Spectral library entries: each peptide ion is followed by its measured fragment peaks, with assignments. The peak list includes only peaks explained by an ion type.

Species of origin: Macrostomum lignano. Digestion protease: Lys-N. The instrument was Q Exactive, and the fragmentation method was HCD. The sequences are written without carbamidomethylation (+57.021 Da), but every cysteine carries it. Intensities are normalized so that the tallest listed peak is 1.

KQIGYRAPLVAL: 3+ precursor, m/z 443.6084
1. (101.072, 0.07) = immonium Q
2. (132.102, 1.00) = y_1+
3. (136.076, 0.09) = immonium Y
4. (203.139, 0.44) = y_2+
5. (239.151, 0.09) = b_2-H2O+
6. (240.134, 0.14) = b_2-NH3+
7. (257.161, 0.07) = b_2+
8. (409.238, 0.10) = b_7++
9. (457.765, 0.13) = b_8++
10. (505.794, 0.06) = b_9-NH3++
11. (514.307, 0.45) = b_9++
12. (563.841, 0.16) = b_10++
13. (999.609, 0.11) = a_9+
14. (1027.606, 0.16) = b_9+
Conf.: confident

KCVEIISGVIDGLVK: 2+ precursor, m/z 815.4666
1. (101.108, 0.09) = a_1+
2. (102.056, 0.05) = immonium E
3. (129.103, 1.00) = y_1-H2O+
4. (130.087, 0.15) = y_1-NH3+
5. (133.043, 0.12) = immonium C(cam)
6. (147.113, 0.27) = y_1+
7. (201.124, 0.05) = internal IS
8. (229.119, 0.09) = internal VE
9. (232.112, 0.20) = internal CV-CO
10. (243.134, 0.04) = internal EI
11. (244.128, 0.05) = internal SGV
12. (246.182, 0.28) = y_2+
13. (260.107, 0.18) = internal CV
14. (271.123, 0.13) = b_2-H2O+
15. (272.107, 0.18) = b_2-NH3+
16. (286.140, 0.12) = internal IDG
17. (289.133, 0.26) = b_2+
18. (342.203, 0.06) = internal VEI
19. (357.214, 0.07) = internal ISGV
20. (360.207, 0.04) = a_3+
21. (371.174, 0.04) = b_3-NH3+
22. (385.209, 0.06) = internal GVID
23. (388.202, 0.13) = b_3+
24. (389.150, 0.31) = internal CVE
25. (416.287, 0.47) = y_4+
26. (499.233, 0.06) = b_4-H2O+
27. (502.234, 0.11) = internal CVEI
28. (517.244, 0.12) = b_4+
29. (531.315, 0.18) = y_5+
30. (602.334, 0.11) = a_5+
31. (630.329, 0.21) = b_5+
32. (644.399, 0.12) = y_6+
33. (743.411, 0.13) = b_6+
34. (800.490, 0.16) = y_8+
35. (830.447, 0.04) = b_7+
36. (887.527, 0.34) = y_9+
37. (986.536, 0.13) = b_9+
38. (1000.606, 0.34) = y_10+
39. (1113.690, 0.17) = y_11+
40. (1242.733, 0.17) = y_12+
41. (1271.667, 0.08) = b_12+
42. (1341.803, 0.15) = y_13+
43. (1384.749, 0.05) = b_13+
44. (1501.830, 0.08) = y_14+
Conf.: confident